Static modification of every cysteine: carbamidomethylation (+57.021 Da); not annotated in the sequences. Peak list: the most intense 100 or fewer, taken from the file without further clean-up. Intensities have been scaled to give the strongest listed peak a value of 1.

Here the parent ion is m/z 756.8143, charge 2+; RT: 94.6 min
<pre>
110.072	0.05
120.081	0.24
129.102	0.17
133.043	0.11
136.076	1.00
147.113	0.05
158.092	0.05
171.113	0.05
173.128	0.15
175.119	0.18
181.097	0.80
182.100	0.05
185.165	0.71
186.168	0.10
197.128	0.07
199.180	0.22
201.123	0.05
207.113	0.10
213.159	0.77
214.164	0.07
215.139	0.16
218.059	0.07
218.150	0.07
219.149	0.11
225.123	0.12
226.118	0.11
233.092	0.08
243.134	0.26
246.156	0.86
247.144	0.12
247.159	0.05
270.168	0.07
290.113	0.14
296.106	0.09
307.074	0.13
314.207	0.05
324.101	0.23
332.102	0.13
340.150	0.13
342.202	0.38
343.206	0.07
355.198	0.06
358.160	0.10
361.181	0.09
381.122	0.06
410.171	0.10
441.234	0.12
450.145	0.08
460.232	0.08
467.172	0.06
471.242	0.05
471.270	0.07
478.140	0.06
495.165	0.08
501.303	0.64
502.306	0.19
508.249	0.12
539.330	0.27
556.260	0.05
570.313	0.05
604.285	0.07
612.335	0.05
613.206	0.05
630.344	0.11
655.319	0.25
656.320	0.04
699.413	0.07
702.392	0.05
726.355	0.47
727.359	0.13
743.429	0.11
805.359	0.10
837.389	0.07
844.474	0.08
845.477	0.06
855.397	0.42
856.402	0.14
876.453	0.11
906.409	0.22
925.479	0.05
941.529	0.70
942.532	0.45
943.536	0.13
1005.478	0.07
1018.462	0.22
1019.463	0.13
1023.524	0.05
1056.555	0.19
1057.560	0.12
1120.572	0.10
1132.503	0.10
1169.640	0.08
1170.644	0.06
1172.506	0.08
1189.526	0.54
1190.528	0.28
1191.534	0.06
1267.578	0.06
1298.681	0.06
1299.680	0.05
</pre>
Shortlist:
  YCGNYEAFFDAR (confidence 0.99)
Mods: only the fixed ones; Formula: C68H89N17O21S; Precursor error: +0.1 ppm; Backbone bonds with an ion: 10 of 11; Organism: Dicentrarchus labrax; Measured neutral mass: 1511.614 Da
Fragment assignments: {"120.08": "imm(F)", "133.04": "imm(C(cam))", "136.08": "imm(Y)", "158.09": "y1-NH3", "175.12": "y1", "246.16": "y2", "247.16": "y2 isotope", "296.11": "a2", "324.10": "b2", "332.10": "internal-CGN", "361.18": "y3", "381.12": "b3", "410.17": "internal-FFD", "467.17": "a4", "478.14": "b4-NH3", "495.17": "b4", "508.25": "y4", "655.32": "y5", "656.32": "y5 isotope", "726.36": "y6", "727.36": "y6 isotope", "837.39": "y7-H2O", "855.40": "y7", "856.40": "y7 isotope", "1018.46": "y8", "1019.46": "y8 isotope", "1132.50": "y9", "1172.51": "y10-NH3", "1189.53": "y10", "1190.53": "y10 isotope", "1191.53": "y10 2nd isotope"}
Likely co-fragmented peptide: LIPQKPM[Oxidation]VVEPFSSYPPLGR [z=3] - y5 539.33, y6 702.39, y8 876.45, y9 1023.52, y10 1120.57

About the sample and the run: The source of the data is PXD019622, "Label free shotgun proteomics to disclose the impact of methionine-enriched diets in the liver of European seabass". The sample comes from Dicentrarchus labrax. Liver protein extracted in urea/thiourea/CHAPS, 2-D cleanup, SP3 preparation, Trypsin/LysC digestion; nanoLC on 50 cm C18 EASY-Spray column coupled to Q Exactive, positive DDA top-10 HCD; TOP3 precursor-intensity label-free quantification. Sample conditions: material: liver; time: 85 days of feeding. Proteolytic enzyme: trypsin. Measured on Q Exactive.